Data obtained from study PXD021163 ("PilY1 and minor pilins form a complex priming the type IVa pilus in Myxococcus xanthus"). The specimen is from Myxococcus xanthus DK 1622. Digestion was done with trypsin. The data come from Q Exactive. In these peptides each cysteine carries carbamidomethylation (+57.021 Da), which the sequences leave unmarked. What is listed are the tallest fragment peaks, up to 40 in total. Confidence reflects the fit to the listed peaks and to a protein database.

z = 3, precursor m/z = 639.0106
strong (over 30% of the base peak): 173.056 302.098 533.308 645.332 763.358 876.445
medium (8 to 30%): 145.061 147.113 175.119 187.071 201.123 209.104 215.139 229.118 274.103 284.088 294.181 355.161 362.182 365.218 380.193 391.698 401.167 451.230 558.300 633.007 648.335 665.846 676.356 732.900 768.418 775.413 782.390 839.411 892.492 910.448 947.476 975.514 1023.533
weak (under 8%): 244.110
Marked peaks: y1 at 175.119; y6 at 645.332; y7 at 782.390; y7^2 at 391.698; y8 at 839.411; y9 at 910.448; y10 at 1023.533; y13^2 at 676.356; y14^2 at 732.900; y15^2 at 768.418; y16^3 at 558.300; b3 at 380.193; b4 at 451.230; b8 at 892.492; b3-18 at 362.182; b7-18 at 775.413; a2 at 215.139; prec-18^3 at 633.007
Candidates, best first: {"ELHALTQVLAGHGANVER": "99%"}
Chemical formula: C82H135N27O26
Matched intensity: 36%
Bond coverage: 10 of 17
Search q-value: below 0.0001
Protein: Phosphoserine phosphatase (serB, Q1DDC4)
Residues: 107-124
Measured neutral mass: 1914.010 Da
Probably mixed in: DGEVLDDPAAFK, 2+, precursor 638.81. Ions: y1 at 147.113; b2 at 173.056; y2 at 294.181; b3 at 302.098; y3 at 365.218; b4 at 401.167; y5 at 533.308; y6 at 648.335; y7 at 763.358; y8 at 876.445; y9 at 975.514